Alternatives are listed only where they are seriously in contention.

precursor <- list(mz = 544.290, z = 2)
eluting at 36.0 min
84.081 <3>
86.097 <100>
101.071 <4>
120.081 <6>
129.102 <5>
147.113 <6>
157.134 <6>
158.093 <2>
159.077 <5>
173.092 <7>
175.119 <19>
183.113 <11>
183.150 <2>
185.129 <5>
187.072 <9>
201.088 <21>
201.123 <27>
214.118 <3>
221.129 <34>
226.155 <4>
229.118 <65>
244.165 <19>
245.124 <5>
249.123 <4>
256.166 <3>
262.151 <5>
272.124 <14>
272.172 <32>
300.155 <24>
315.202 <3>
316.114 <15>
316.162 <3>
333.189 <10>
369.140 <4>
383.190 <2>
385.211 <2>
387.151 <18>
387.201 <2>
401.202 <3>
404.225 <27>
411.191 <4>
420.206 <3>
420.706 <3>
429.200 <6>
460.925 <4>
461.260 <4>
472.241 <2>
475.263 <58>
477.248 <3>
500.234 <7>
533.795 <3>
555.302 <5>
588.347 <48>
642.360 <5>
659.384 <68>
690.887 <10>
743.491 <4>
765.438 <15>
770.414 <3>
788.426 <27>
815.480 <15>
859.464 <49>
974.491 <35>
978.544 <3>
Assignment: IDAEALAAASR
Match probability: 99%
Mods: none
Chemical formula: C45H78N14O17
Intensity explained: 77%
Backbone bonds with an ion: 10 of 10
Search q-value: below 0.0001
Organism: Frankia alni
Precursor neutral mass: 1086.565 Da
Residues whose order the peaks leave open: none
Annotated peaks: 175.119 (y1), 262.151 (y2), 333.189 (y3), 404.225 (y4), 475.263 (y5), 588.347 (y6), 659.384 (y7), 788.426 (y8), 859.464 (y9), 974.491 (y10), 229.118 (b2), 300.155 (b3), 429.200 (b4), 500.234 (b5), 158.093 (y1-17), 245.124 (y2-17), 316.162 (y3-17), 387.201 (y4-17), 642.360 (y7-17), 770.414 (y8-18), 411.191 (b4-18), 201.123 (a2), 401.202 (a4), 472.241 (a5), 157.134 (int(AL-28)), 159.077 (int(AS)), 173.092 (int(AE-28)), 185.129 (int(AL)), 187.072 (int(DA)), 201.088 (int(AE)), 214.118 (int(AAA)), 256.166 (int(ALA)), 272.124 (int(AEA)), 316.114 (int(DAE)), 385.211 (int(AEAL)), 387.151 (int(DAEA)), 86.097 (Imm-L/I)

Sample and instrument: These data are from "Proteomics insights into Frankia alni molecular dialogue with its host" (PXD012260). The sample was obtained from Frankia alni ACN14a. The proteins had been digested by trypsin. The spectra were recorded on Q Exactive.